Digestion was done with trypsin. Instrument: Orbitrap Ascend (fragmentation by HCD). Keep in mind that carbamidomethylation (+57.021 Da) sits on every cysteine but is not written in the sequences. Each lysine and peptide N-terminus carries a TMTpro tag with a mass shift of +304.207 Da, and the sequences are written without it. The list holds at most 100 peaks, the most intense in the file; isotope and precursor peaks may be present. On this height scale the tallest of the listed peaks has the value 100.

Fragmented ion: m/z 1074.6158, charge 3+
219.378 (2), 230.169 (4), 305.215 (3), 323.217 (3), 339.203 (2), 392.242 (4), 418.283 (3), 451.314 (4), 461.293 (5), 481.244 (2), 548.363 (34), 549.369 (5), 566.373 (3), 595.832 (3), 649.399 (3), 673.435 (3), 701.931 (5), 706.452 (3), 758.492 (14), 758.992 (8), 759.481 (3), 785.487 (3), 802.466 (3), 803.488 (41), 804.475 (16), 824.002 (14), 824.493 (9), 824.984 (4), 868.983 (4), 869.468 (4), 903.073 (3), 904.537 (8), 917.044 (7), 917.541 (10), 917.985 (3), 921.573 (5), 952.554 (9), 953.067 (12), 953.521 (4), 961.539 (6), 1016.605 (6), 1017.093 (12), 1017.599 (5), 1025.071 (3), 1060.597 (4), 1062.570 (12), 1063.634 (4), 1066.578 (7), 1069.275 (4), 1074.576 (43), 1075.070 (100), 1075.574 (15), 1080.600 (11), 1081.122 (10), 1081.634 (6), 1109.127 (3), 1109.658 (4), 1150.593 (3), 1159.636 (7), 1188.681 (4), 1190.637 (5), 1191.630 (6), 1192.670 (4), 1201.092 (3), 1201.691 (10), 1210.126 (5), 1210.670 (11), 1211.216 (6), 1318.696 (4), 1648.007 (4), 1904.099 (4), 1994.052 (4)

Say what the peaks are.
y1 +K 451.31
y2 +P 548.36
y4 +GT 706.45
y5 +P 803.49
y6 +T 904.54
y9 +QGT 1190.64
y9^2+ 595.83
y10 +Q 1318.70
b1 +S 392.24
b3^2+ +PK 461.29
b5^2+ +PL 566.37
b7^2+ +LT 673.44
b8^2+ +G 701.93
b9^2+ +L 758.49
b10^2+ +M 824.00
b11^2+ +W 917.04
b12 +A 1904.10
b12^2+ 952.55
b13^2+ +Q 1016.61
b14^2+ +Q 1080.60
b15^2+ +G 1109.13
b16^2+ +T 1159.64
y5-H2O 785.49
b17-NH3^2+ 1201.69
y2 M+1 549.37
b9^2+ M+1 758.99
b11^2+ M+1 917.54

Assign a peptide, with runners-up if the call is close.
SPKPLLTGLMWAQQGTTPGTPK - confident, 99%